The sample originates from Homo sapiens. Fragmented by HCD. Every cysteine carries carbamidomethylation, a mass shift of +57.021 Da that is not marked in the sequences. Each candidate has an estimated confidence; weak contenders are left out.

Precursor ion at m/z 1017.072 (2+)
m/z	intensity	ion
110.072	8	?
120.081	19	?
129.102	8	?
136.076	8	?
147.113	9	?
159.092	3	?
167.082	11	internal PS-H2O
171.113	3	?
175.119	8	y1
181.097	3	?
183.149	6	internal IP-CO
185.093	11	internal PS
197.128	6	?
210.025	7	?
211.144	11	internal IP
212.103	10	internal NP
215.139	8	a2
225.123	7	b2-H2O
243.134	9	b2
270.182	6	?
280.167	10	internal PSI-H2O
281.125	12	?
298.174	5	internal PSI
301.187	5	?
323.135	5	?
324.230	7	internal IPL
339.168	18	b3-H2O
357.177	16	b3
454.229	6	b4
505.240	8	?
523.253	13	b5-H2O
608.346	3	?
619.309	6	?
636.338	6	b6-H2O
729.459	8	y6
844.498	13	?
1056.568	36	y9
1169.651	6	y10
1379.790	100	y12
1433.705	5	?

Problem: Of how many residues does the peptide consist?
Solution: It contains 18 residues.

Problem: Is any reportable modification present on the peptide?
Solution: No.

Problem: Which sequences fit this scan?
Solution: ELNPSIPLLPDDILSQIR [firm, 99%]

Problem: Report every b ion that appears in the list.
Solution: b2, b3 and b4.

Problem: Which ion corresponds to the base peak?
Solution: m/z 1379.790 corresponds to y12, i.e. the last 12 residues (PLLPDDILSQIR), charge 1+.

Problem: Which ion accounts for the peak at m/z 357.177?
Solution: The peak at m/z 357.177 is the ion b3, which here means the first 3 residues (ELN), charge 1+.